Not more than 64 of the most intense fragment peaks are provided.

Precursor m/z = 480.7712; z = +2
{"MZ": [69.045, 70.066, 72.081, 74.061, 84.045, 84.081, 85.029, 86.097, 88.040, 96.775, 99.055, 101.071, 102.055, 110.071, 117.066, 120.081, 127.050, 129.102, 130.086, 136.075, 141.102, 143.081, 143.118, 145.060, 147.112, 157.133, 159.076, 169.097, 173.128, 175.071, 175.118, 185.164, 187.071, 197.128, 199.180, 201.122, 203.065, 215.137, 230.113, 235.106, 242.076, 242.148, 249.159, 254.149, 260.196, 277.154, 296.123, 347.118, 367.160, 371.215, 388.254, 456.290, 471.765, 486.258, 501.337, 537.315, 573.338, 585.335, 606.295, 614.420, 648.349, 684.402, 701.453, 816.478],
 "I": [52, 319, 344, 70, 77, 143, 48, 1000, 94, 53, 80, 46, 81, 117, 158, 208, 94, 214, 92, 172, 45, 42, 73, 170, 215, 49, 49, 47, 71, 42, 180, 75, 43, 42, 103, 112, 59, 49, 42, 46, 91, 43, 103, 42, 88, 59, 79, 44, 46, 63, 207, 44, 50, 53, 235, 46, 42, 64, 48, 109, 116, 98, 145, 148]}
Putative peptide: GSN[Deamidated]SLIGAIK [99%]
Mods: deamidation on N3; Molecular formula: C41H73N11O15; Monoisotopic mass: 959.5288 Da; Mass error: -1.0 ppm; Share of listed intensity explained: 50%; Cleavages seen: 7 of 9; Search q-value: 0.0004; Stretches of unproven order: G1-S2, G7-A8
Annotated peaks: {"84.081": "imm(K-NH3)", "86.097": "imm(L/I)", "117.066": "a(2)", "127.050": "b(2)-H2O", "129.102": "y(1)-H2O", "130.086": "y(1)-NH3", "145.060": "b(2)", "147.112": "y(1)", "173.128": "internal-SL-CO", "175.071": "internal-SN[Deamidated]-CO", "201.122": "internal-SL", "203.065": "internal-SN[Deamidated]", "242.076": "b(3)-H2O", "242.148": "internal-IGA", "260.196": "y(2)", "347.118": "b(4)", "388.254": "y(4)", "471.765": "prec-H2O++", "501.337": "y(5)", "614.420": "y(6)", "701.453": "y(7)", "816.478": "y(8)"}

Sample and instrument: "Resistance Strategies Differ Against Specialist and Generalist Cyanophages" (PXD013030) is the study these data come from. Recorded for this sample: organism: Synechococcus; treatment: cyanophage infection. The proteins had been digested by trypsin. MS instrument: Q Exactive | fragmentation: HCD.